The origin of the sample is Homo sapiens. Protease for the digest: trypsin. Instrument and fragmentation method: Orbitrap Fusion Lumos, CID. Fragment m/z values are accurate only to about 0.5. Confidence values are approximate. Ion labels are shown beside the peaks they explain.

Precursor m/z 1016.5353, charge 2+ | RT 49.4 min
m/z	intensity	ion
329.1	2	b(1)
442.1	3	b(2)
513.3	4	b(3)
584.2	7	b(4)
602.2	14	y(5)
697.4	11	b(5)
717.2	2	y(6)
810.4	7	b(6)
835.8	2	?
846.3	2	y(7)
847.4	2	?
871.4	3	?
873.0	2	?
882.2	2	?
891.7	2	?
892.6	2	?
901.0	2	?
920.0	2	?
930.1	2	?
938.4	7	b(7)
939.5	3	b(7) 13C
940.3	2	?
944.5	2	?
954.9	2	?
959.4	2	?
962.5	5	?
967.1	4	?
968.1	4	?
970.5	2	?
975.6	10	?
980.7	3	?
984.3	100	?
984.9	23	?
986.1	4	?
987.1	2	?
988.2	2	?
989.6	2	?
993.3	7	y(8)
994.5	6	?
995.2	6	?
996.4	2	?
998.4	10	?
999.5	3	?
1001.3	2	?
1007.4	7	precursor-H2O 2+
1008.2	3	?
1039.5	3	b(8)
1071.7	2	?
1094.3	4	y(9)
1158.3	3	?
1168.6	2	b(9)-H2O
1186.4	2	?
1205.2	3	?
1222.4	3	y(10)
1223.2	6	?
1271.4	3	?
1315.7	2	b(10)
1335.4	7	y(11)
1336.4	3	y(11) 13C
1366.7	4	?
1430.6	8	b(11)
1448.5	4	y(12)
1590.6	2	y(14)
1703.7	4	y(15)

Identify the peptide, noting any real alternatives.
[TMT6plex]-VIAALLQTM[Oxidation]EDQGNQR
How sure: strong, 90%

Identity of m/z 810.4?
m/z 810.4 is assigned as b(6), that is, the first 6 residues (VIAALL), charge 1+.